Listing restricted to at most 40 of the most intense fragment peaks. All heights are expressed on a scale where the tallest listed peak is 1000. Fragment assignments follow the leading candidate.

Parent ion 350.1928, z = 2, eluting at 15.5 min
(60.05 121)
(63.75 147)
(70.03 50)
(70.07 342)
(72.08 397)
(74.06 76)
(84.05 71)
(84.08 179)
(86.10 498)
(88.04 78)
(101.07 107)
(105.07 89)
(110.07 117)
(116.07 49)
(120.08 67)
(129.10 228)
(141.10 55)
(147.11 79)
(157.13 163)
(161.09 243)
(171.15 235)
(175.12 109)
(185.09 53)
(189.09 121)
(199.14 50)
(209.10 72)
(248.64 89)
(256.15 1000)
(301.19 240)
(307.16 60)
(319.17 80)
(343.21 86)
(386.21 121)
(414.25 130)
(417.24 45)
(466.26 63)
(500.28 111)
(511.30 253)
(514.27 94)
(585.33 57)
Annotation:
ion	m/z
y1	175.12
y3	343.21
y4	414.25
y5	511.30
y5 2+	256.15
b2	189.09
a1	74.06
a2	161.09
imm S	60.05
imm P	70.07
Top hit: TSPAAPR (90%)
Precursor mass error: -0.1 ppm | Explained intensity: 40% | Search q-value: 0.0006 | Residues the ladder does not order: T1-S2, A5-P6

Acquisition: Organism(s): Drosophila melanogaster. The sample: strain: S2R+; material: cells; genotype: control knockdown (lacZ dsRNA). Enzyme: trypsin. Instrument = Q Exactive Plus; fragmentation = HCD.